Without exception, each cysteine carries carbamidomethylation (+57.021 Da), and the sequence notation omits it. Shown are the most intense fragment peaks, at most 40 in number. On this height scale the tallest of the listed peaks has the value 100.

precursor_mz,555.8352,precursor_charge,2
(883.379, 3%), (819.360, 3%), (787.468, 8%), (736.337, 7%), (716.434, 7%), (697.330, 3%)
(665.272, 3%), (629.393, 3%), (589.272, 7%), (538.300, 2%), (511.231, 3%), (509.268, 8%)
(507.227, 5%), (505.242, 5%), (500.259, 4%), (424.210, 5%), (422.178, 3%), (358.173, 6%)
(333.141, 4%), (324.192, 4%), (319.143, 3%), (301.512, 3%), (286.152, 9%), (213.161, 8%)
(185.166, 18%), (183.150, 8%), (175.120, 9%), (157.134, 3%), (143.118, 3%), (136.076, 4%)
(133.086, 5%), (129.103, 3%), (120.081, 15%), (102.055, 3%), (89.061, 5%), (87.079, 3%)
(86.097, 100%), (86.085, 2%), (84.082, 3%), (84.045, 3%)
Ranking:
* (pyro)-QVIASDLIIR, probability 0.90
Mods: cyclisation to pyroglutamate on the N-terminus; Monoisotopic mass: 1109.6445 Da; Precursor mass error: +10.2 ppm; Backbone bonds with an ion: 4 of 9; From protein: Low-density lipoprotein receptor-related protein 2 (LRP2, P98164); Taxon: Homo sapiens; Measured neutral mass: 1109.656 Da; Order not fixed by the main ion series: Q1-I3, D6-I9
Labelled peaks: a(1) (84.045), imm L/I (86.097), y(1) (175.120), VI-CO internal (185.166), VI internal (213.161), b(3) (324.192), y(5) (629.393), y(6) (716.434), y(7) (787.468)

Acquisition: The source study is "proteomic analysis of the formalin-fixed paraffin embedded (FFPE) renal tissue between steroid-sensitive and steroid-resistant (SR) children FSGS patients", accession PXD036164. The origin of the sample is Homo sapiens. The protease used was trypsin. MS2 spectra: HCD, acquired on Q Exactive HF.